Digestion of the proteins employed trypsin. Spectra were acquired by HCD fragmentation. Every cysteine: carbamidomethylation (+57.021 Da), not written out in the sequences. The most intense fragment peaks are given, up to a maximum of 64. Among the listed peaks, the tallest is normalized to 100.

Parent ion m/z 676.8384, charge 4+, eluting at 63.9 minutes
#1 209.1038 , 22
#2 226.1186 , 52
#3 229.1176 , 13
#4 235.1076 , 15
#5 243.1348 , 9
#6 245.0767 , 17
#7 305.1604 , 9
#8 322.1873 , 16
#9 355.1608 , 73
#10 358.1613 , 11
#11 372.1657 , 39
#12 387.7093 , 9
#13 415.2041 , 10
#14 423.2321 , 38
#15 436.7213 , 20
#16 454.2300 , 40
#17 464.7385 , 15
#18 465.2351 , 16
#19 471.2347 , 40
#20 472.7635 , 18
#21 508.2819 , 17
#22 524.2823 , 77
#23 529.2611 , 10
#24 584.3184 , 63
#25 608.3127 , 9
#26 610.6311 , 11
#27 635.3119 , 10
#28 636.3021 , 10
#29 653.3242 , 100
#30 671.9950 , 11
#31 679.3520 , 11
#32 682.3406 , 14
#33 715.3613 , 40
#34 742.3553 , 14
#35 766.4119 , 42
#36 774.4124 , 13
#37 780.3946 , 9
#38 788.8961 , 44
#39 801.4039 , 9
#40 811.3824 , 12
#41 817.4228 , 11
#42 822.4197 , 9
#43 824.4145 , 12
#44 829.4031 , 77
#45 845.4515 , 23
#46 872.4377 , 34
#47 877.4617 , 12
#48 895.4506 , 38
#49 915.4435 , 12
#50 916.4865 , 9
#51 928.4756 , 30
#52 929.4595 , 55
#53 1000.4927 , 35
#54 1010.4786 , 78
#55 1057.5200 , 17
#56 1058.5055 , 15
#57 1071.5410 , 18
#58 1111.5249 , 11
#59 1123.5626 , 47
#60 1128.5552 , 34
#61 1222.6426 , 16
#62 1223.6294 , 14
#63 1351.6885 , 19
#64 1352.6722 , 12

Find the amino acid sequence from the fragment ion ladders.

The precursor at m/z 676.8384, charge 4+, has a neutral mass of 2703.324 Da.

The y-ion series, read from the C-terminus, with a start of 19.018 (water plus a proton):
y2 322.1873: +303.1695 = a gap that could be F + R
y3 423.2321: +101.0448 = T
y4 524.2823: +101.0502 = T
y5 653.3242: +129.0419 = E
y6 766.4119: +113.0877 = L/I
y7 895.4506: +129.0387 = E
y8 1010.4786: +115.0280 = D
y9 1123.5626: +113.0840 = L/I
y10 1222.6426: +99.0800 = V
Delta (MH+ - last y): 1481.69 = a gap (residues unknown)

Beginning at a proton (1.007), read the b ions from the N-terminus:
b2 209.1038: +208.0965 = a gap that could be A + H
b3 372.1657: +163.0619 = Y
b4 471.2347: +99.0690 = V
b5 584.3184: +113.0837 = L/I
b6 715.3613: +131.0429 = M
b7 829.4031: +114.0418 = N
b8 928.4756: +99.0725 = V
b9 1057.5200: +129.0444 = E
b10 1128.5552: +71.0352 = A

b 1128.5552 plus y 1222.6426 differs from the neutral mass plus two protons by 354.14 = a gap (residues unknown)

Together the steps give <208.0965>YVLMNVEA<354.14>VLDELETT<303.1695>, with each open stretch written as its mass. Read L as L or I.

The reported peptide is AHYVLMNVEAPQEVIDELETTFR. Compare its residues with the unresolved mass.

AH accounts for the 208.0965 gap (calc. 208.096).
PQE accounts for the 354.14 gap (calc. 354.154).
FR accounts for the 303.1695 gap (calc. 303.170).
The whole peptide comes to 2703.321 Da, against 2703.324 measured.

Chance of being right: 99%
Fragment matches: 209.1038 is b(2) | 226.1186 is int PQ | 229.1176 is int VE | 243.1348 is int EL | 245.0767 is int DE | 305.1604 is y(2)-17 | 322.1873 is y(2) | 355.1608 is int PQE | 358.1613 is int IDE | 372.1657 is b(3) | 415.2041 is b(7)^2+ | 423.2321 is y(3) | 454.2300 is int PQEV | 464.7385 is b(8)^2+ | 471.2347 is b(4) | 524.2823 is y(4) | 529.2611 is b(9)^2+ | 584.3184 is b(5) | 635.3119 is y(5)-18 | 636.3021 is y(5)-17 | 653.3242 is y(5) | 682.3406 is int PQEVID | 715.3613 is b(6) | 766.4119 is y(6) | 788.8961 is y(13)^2+ | 801.4039 is a(7) | 824.4145 is y(14)^2+ | 829.4031 is b(7) | 895.4506 is y(7) | 928.4756 is b(8) | 929.4595 is y(16)-18^2+ | 1010.4786 is y(8) | 1057.5200 is b(9) | 1111.5249 is b(10)-17 | 1123.5626 is y(9) | 1128.5552 is b(10) | 1222.6426 is y(10) | 1352.6722 is parent^2+